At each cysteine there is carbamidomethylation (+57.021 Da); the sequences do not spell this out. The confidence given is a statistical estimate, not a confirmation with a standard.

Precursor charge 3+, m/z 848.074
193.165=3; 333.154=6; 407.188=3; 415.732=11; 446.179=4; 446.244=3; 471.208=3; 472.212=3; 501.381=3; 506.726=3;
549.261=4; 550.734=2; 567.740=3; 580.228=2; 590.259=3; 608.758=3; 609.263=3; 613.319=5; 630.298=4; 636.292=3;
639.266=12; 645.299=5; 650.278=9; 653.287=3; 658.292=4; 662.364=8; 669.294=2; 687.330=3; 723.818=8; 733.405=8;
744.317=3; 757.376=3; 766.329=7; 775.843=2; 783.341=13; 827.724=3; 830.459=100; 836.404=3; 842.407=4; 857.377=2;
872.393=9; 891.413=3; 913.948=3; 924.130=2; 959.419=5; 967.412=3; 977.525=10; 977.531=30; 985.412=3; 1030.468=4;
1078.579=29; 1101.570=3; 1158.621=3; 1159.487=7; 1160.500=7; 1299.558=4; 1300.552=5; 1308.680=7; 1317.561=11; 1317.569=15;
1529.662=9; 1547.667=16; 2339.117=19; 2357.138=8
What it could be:
1. NAFGDGLS[Dehydrated]QSAEGTFTFPADVTTVK: 50%
2. NAFGDGLSQS[Dehydrated]AEGTFTFPADVTTVK: 25%
Measured neutral mass: 2541.200 Da
Fragment annotation (top candidate): y6 662.364, y7 733.405, y8 830.459, y8^2+ 415.732, y9 977.531, y10 1078.579, y11^2+ 613.319, y23 2357.138, b3 333.154, b8 744.317, b9 872.393, b10 959.419, b11 1030.468, b12 1159.487, b14 1317.569, y12-H2O 1308.680, y23-H2O 2339.117, b7-NH3 658.292, b14-H2O 1299.558, b14-NH3 1300.552, b16-H2O 1547.667, precursor-NH3^3+ 842.407, GTFT internal 407.188, b12 isotope 1160.500

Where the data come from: The enzyme used for digestion was trypsin. Instrument: timsTOF Pro (fragmentation by CID).